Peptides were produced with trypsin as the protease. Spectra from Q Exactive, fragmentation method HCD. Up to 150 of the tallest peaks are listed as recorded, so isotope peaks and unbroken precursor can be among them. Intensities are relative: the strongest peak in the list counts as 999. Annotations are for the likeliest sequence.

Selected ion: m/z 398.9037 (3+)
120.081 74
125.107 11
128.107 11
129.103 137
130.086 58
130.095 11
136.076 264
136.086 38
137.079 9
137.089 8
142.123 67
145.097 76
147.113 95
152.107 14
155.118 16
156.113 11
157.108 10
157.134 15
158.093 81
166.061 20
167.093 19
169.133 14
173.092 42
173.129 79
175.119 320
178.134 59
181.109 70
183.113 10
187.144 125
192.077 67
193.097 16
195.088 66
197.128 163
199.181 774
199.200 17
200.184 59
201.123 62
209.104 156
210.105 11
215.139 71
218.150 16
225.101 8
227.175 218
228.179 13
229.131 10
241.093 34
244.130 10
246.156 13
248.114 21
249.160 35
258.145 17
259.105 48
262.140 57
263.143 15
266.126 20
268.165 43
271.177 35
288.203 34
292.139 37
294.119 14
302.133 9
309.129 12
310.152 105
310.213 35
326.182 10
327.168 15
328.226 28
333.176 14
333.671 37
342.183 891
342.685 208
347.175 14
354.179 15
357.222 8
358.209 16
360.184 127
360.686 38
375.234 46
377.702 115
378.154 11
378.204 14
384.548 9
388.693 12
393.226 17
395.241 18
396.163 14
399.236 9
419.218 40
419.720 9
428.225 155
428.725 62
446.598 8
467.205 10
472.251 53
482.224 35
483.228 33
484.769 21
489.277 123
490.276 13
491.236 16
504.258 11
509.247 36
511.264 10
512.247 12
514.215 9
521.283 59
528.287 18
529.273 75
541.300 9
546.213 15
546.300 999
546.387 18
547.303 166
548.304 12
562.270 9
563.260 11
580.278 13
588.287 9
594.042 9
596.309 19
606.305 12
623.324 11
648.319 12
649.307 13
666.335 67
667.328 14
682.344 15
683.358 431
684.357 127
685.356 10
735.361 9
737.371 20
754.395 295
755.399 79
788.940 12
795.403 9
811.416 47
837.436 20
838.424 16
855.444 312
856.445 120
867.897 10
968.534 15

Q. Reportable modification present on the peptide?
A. No modifications to list.

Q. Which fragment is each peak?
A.
175.119,y1 +R
288.203,y2 +L
375.234,y3 +S
489.277,y4 +N
546.300,y5 +G
683.358,y6 +H
342.183,y6^2+
754.395,y7 +A
377.702,y7^2+
855.444,y8 +T
428.225,y8^2+
968.534,y9 +I
484.769,y9^2+
227.175,b2 +IL
157.108,y1-H2O
158.093,y1-NH3
271.177,y2-NH3
357.222,y3-H2O
358.209,y3-NH3
472.251,y4-NH3
528.287,y5-H2O
529.273,y5-NH3
666.335,y6-NH3
333.176,y6-H2O^2+
333.671,y6-NH3^2+
737.371,y7-NH3
837.436,y8-H2O
838.424,y8-NH3
419.218,y8-H2O^2+
199.181,a2
393.226,precursor-NH3^3+
145.097,internal-TA-CO
167.093,internal-HG-CO
173.092,internal-TA
173.129,internal-SL-CO
181.109,internal-AH-CO
183.113,internal-SL-H2O
187.144,internal-IT-CO
195.088,internal-HG
197.128,internal-IT-H2O
201.123,internal-SL
209.104,internal-AH
215.139,internal-IT
241.093,internal-GNS-H2O
259.105,internal-GNS
266.126,internal-AHG
292.139,internal-TAH-H2O
309.129,internal-HGN
310.152,internal-TAH
310.213,internal-LIT-H2O
328.226,internal-LIT
396.163,internal-HGNS
200.184,a2 iso1
210.105,internal-AH iso1
228.179,b2 iso1
342.685,y6^2+ iso1
378.204,y7^2+ iso1
419.720,y8-H2O^2+ iso1
428.725,y8^2+ iso1
490.276,y4 iso1
547.303,y5 iso1
548.304,y5 iso2
684.357,y6 iso1
685.356,y6 iso2
755.399,y7 iso1
856.445,y8 iso1

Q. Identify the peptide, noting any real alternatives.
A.
1) ILITAHGNSLR: 99%

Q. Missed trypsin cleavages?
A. No.